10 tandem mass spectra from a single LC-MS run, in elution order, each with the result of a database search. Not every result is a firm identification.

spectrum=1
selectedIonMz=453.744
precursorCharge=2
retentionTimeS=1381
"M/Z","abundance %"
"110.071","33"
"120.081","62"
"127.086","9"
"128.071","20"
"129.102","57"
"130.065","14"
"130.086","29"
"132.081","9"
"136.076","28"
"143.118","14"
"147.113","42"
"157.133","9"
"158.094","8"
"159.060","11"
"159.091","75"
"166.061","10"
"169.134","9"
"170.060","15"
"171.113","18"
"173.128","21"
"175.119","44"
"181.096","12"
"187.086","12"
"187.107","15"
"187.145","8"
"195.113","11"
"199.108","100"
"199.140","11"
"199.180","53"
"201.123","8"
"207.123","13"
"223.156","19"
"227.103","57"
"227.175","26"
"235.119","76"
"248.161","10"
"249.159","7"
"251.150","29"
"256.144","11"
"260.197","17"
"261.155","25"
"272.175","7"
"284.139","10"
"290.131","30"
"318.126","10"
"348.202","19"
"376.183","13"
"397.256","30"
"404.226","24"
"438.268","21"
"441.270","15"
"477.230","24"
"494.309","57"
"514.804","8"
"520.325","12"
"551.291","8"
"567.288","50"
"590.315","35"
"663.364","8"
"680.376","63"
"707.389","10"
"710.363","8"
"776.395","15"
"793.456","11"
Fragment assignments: 199.108 = a2, 159.091 = imm(W), 227.103 = b2, 494.309 = y4, 129.102 = y1-H2O, 147.113 = y1, 110.071 = imm(H), 397.256 = y3, 130.086 = y1-NH3, 128.071 = a1, 348.202 = internal-PHI, 260.197 = y2, 663.364 = y5-NH3
Sequence: (+26.02)-EAWPHIK
Certainty: 85%
Calculated monoisotopic mass: 905.4759 Da; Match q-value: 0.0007; Organism: Homo sapiens

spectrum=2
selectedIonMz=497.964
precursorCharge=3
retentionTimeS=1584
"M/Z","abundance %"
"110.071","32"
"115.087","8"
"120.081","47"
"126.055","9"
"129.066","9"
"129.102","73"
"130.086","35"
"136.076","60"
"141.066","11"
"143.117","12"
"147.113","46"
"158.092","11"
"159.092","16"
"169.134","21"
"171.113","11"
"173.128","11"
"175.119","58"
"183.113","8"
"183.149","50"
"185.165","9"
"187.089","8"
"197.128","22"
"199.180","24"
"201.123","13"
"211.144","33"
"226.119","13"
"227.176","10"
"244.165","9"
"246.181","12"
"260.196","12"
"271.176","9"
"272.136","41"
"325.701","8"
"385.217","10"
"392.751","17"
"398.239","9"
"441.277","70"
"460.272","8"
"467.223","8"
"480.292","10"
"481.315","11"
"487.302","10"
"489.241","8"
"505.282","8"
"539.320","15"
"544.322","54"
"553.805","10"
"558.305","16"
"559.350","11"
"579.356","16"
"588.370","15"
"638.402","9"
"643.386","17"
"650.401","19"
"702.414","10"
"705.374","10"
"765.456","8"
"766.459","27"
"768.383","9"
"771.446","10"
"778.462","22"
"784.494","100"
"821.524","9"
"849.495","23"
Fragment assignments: 175.119 = y1, 544.322 = y5, 849.495 = b9, 778.462 = b8, 650.401 = b6, 643.386 = y6, 579.356 = b5, 158.092 = y1-NH3, 771.446 = y8, 487.302 = y4, 480.292 = b4, 325.701 = b6^2
Sequence: (+26.02)-TRPVVAAGAVGLAQR
Certainty: 45%

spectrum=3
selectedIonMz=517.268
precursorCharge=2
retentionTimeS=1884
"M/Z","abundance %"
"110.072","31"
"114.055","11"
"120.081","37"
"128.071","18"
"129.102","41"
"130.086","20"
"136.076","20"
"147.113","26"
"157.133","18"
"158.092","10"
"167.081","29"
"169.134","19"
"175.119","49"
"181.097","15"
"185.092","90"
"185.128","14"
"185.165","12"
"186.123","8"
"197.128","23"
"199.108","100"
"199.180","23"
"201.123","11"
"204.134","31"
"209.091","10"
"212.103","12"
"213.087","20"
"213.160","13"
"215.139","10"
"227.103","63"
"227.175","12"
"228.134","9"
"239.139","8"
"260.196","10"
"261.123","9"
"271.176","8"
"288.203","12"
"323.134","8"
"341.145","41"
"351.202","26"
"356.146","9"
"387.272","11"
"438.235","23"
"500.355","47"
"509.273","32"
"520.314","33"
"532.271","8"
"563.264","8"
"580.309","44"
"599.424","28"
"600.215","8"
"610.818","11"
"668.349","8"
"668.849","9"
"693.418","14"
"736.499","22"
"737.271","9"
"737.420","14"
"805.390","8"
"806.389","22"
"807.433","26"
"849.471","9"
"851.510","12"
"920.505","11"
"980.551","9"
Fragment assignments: 199.108 = a2, 227.103 = b2, 580.309 = y6, 129.102 = y1-H2O, 341.145 = b3, 120.081 = imm(F), 509.273 = y5, 204.134 = y2, 147.113 = y1, 807.433 = y8, 351.202 = y3, 438.235 = y4, 130.086 = y1-NH3, 128.071 = a1, 209.091 = b2-H2O, 323.134 = b3-H2O, 186.123 = y2-H2O
Sequence: (+26.02)-EANLAASFGK
Certainty: 90%
Calculated monoisotopic mass: 1032.5240 Da; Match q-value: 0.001; Organism: Homo sapiens

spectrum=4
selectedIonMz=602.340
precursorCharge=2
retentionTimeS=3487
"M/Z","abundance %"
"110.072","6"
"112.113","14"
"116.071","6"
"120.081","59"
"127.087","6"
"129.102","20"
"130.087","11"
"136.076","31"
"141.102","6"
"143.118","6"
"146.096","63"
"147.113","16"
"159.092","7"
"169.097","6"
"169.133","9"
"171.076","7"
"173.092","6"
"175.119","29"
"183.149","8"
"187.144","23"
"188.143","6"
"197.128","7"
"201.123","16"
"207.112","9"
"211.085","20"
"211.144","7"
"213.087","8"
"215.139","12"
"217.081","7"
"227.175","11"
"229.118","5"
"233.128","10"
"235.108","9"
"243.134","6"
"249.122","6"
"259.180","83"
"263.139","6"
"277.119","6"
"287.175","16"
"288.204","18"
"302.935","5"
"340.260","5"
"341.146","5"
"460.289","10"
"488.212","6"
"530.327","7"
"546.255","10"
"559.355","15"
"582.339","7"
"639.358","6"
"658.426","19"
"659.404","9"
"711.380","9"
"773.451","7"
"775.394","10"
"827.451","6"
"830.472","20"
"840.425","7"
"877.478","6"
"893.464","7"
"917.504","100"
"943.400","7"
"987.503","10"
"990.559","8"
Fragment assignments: 917.504 = y9, 259.180 = a2, 120.081 = imm(F), 175.119 = y1, 187.144 = internal-LT-CO, 830.472 = y8, 658.426 = y6, 287.175 = b2, 559.355 = y5, 112.113 = a1, 215.139 = internal-LT, 460.289 = y4, 546.255 = b5, 207.112 = internal-FS-CO, 235.108 = internal-FS, 773.451 = y7, 197.128 = internal-LT-H2O, 173.092 = internal-TA
Sequence: (+26.02)-LFSGDVVLTAR
Certainty: 80%

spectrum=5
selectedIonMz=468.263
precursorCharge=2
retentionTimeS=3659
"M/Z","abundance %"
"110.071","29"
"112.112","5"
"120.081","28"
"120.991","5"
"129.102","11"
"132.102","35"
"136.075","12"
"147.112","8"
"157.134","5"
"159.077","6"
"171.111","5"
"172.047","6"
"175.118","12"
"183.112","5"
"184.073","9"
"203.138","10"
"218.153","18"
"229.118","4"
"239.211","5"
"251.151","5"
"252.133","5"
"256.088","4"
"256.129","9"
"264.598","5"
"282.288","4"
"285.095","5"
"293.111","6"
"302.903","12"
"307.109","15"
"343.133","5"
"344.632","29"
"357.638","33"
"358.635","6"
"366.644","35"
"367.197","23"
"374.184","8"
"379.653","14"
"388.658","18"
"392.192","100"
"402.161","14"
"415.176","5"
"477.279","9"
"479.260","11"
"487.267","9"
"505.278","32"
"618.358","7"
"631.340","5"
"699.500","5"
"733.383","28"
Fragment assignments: 392.192 = b3, 132.102 = y1, 505.278 = b4, 110.071 = imm(H), 733.383 = b6, 367.197 = b6^2, 479.260 = internal-DHIL, 203.138 = y2, 487.267 = b4-H2O, 477.279 = a4, 374.184 = b3-H2O, 618.358 = b5, 251.151 = internal-HI, 112.112 = a1, 229.118 = internal-LD
Sequence: (+26.02)-IDHILDAL
Certainty: 75%

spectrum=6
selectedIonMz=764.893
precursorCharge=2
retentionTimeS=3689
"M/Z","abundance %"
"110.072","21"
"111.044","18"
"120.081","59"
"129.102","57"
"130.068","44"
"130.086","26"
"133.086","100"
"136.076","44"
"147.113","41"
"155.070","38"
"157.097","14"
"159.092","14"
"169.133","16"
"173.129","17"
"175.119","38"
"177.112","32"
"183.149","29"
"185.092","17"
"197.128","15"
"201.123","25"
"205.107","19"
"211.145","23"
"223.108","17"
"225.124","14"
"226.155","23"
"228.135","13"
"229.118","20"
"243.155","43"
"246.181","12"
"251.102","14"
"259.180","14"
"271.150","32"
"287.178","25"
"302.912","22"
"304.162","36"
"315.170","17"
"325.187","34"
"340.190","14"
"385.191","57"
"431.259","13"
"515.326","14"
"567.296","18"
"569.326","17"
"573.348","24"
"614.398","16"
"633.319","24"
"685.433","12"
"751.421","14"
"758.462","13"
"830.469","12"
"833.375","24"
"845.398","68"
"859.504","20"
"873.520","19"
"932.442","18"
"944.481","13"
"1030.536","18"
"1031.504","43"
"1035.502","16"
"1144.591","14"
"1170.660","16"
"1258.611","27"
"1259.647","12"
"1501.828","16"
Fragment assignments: 845.398 = y7, 385.191 = b3, 130.068 = a1, 1031.504 = y9, 243.155 = a2, 175.119 = y1, 304.162 = y2, 271.150 = b2, 1258.611 = y11, 633.319 = y5, 567.296 = b5-H2O, 1144.591 = y10, 944.481 = y8
Sequence: (+26.02)-MINLSVPDTIDER
Certainty: 80%

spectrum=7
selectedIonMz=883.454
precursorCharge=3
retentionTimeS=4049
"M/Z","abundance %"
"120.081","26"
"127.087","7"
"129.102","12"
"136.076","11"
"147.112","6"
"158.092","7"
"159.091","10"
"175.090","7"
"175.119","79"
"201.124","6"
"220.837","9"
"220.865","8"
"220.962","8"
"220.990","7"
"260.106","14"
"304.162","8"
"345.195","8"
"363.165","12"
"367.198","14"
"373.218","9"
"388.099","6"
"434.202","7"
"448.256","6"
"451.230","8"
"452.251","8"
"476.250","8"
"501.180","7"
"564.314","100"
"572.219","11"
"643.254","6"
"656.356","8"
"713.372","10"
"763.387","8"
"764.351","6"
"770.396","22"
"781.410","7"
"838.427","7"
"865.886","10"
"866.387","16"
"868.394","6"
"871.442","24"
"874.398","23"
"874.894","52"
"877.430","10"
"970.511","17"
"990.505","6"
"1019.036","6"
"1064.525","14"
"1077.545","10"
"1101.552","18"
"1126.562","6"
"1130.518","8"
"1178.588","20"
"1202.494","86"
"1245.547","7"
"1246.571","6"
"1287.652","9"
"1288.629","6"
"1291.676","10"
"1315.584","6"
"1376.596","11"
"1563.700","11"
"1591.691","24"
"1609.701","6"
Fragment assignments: 175.119 = y1, 871.442 = y8, 770.396 = y7, 1101.552 = y10, 970.511 = y9, 1064.525 = b11, 713.372 = y6, 159.091 = imm(W), 1287.652 = y12, 373.218 = y3, 656.356 = y5, 452.251 = b5, 838.427 = b9, 158.092 = y1-NH3, 781.410 = b8
Sequence: (+26.02)-LTGPGLSEGPEPSISVMVTGGPWPTR
Certainty: 75%

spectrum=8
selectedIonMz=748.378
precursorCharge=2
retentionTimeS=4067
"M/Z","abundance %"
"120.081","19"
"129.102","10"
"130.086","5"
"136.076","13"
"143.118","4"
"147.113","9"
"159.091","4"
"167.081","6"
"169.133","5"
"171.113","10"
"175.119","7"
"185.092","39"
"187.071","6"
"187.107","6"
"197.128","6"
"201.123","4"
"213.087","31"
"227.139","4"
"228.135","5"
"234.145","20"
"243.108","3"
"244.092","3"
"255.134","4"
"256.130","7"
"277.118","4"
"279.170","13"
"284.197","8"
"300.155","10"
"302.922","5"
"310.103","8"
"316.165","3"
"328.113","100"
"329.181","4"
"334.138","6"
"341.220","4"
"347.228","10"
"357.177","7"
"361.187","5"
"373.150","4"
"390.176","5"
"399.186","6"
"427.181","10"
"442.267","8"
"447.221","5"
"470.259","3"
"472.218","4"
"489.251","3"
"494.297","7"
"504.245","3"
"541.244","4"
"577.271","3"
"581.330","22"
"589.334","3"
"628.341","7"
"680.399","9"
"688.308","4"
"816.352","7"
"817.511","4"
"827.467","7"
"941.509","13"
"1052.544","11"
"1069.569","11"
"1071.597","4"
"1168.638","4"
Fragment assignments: 328.113 = b3, 185.092 = a2, 213.087 = b2, 581.330 = y5, 234.145 = y2, 120.081 = imm(F), 941.509 = y8, 1069.569 = y9, 1052.544 = y9-NH3, 347.228 = y3, 129.102 = y1-H2O, 427.181 = b4, 147.113 = y1, 680.399 = y6, 310.103 = b3-H2O, 816.352 = b7, 827.467 = y7, 494.297 = y4, 187.071 = internal-AD, 399.186 = a4, 187.107 = internal-VS, 228.135 = internal-VQ, 130.086 = y1-NH3, 390.176 = internal-QNF, 361.187 = internal-NFV, 1168.638 = y10, 201.123 = internal-IS, 243.108 = internal-QN
Sequence: (+26.02)-DADVQNFVSFISK
Certainty: 80%

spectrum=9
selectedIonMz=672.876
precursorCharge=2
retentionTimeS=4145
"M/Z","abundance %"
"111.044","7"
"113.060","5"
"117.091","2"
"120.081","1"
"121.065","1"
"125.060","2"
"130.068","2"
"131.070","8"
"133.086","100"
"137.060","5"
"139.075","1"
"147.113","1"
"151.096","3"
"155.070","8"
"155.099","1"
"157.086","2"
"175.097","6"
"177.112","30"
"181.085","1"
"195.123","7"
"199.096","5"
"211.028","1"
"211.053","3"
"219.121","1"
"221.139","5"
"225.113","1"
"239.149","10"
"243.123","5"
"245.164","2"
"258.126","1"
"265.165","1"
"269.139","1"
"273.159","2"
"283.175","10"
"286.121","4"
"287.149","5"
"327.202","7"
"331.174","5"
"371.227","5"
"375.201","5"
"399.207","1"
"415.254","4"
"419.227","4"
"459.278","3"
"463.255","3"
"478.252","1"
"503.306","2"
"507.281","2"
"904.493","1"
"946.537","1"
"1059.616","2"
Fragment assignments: 286.121 = b2, 130.068 = a1, 1059.616 = y9, 946.537 = y8, 258.126 = a2, 399.207 = b3, 478.252 = y4, 147.113 = y1
Sequence: (+26.02)-MQLLEIITTEK
Certainty: 35%

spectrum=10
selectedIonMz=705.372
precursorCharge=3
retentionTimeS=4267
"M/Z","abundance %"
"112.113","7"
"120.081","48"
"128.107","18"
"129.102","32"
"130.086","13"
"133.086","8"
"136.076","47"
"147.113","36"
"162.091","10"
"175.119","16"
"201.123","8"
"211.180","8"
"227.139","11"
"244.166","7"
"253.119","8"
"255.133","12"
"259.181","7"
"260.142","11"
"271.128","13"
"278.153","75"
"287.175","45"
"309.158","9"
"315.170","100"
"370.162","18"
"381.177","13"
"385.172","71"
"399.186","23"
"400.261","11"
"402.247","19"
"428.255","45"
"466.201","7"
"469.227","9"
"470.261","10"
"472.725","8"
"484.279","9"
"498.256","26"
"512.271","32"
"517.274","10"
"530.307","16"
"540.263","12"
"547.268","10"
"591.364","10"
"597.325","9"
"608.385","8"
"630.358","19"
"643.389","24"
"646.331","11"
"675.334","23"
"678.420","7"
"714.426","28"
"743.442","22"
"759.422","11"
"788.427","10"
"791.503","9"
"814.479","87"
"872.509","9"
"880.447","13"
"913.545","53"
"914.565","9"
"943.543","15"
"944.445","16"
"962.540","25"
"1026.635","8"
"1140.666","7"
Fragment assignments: 120.081 = imm(F), 136.076 = imm(Y), 512.271 = b5, 714.426 = y6, 962.540 = y8, 643.389 = y5, 399.186 = b4, 675.334 = b6, 402.247 = y3, 175.119 = y1, 530.307 = y4, 381.177 = b4-H2O, 255.133 = b2, 227.139 = a2, 788.427 = b7, 484.279 = a5, 112.113 = a1
Sequence: (+26.02)-IDSGLYLGSGYFTAIQNLR
Certainty: 85%
Calculated monoisotopic mass: 2113.0844 Da; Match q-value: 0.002; Organism: Homo sapiens

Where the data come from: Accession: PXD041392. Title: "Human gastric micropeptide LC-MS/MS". The sample under study is from Homo sapiens. Experimental condition: extract: 3-10 kDa ultrafiltration fraction. The sample was digested using trypsin. Measured on Orbitrap Fusion Lumos (HCD).